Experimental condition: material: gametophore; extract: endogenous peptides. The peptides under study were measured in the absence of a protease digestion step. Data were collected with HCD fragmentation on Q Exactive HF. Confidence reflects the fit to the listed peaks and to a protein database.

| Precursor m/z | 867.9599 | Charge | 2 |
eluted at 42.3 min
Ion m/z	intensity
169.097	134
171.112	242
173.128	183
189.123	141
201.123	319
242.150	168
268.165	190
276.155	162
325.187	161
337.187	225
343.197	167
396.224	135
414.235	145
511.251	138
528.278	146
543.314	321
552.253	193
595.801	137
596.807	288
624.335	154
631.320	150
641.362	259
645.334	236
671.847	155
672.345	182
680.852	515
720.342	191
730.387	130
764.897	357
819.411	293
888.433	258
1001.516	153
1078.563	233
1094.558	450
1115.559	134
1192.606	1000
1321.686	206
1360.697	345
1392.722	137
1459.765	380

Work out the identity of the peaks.
* 189.123 = y2
* 276.155 = y3
* 543.314 = y6
* 1094.558 = y12
* 1321.686 = y14
* 1392.722 = y15
* 171.112 = b2
* 242.150 = b3
* 343.197 = b4
* 414.235 = b5
* 528.278 = b6
* 641.362 = b7
* 1078.563 = b12
* 1192.606 = b13
* 596.807 = b13²⁺
* 645.334 = b14²⁺
* 1360.697 = b15
* 680.852 = b15²⁺
* 1459.765 = b16
* 730.387 = b16²⁺
* 325.187 = b4-H2O
* 396.224 = b5-H2O
* 511.251 = b6-NH3
* 624.335 = b7-NH3
* 671.847 = b15-H2O²⁺
* 672.345 = b15-NH3²⁺
* 764.897 = b17-H2O²⁺
* 169.097 = int. PA
* 173.128 = int. IS-CO
* 201.123 = int. IS
* 268.165 = int. PAV

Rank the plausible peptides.
VAATANISGGHVNPAVSLG (prob. 99%)

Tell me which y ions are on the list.
y2, y3, y6, y12, y14 and y15.